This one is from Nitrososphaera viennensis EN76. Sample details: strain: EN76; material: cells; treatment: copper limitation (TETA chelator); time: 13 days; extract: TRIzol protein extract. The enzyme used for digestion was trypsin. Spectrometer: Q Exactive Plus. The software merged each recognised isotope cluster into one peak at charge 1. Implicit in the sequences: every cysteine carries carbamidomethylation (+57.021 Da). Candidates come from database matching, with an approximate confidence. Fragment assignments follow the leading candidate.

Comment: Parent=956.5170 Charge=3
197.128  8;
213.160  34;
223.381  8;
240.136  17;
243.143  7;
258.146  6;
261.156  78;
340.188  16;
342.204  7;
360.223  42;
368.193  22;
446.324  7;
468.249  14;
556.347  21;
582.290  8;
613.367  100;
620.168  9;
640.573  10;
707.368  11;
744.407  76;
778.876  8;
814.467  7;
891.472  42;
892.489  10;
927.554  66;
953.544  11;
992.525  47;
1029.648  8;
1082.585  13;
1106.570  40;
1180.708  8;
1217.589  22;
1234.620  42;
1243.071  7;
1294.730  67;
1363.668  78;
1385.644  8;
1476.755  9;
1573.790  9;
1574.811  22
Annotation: 197.13 is int PV | 213.16 is b2 | 240.14 is int EK-H2O | 243.14 is y2-H2O | 258.15 is int EK | 261.16 is y2 | 340.19 is int PLE | 342.20 is b3 | 360.22 is y3 | 368.19 is int PVGN | 468.25 is int PLEQ | 556.35 is y5 | 582.29 is int PLEQN | 613.37 is y6 | 744.41 is y7 | 814.47 is b7 | 891.47 is y8 | 927.55 is b8 | 992.53 is y9 | 1106.57 is y10 | 1180.71 is b11 | 1217.59 is y11-NH3 | 1234.62 is y11 | 1294.73 is b12 | 1363.67 is y12 | 1476.76 is y13 | 1573.79 is y14
Rank 1: LVEKTKDLPVGNPLEQNTFMGPVVNK [99%]
Modified residues: none
Theoretical neutral mass: 2866.5263 Da
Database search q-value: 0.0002
Source protein: L-glutamate gamma-semialdehyde dehydrogenase (rocA, A0A060HLX1)
Protein positions: 339-364
Order taken from the database: L1-V2, K4-D7, P9-G11, P22-V23, N25-K26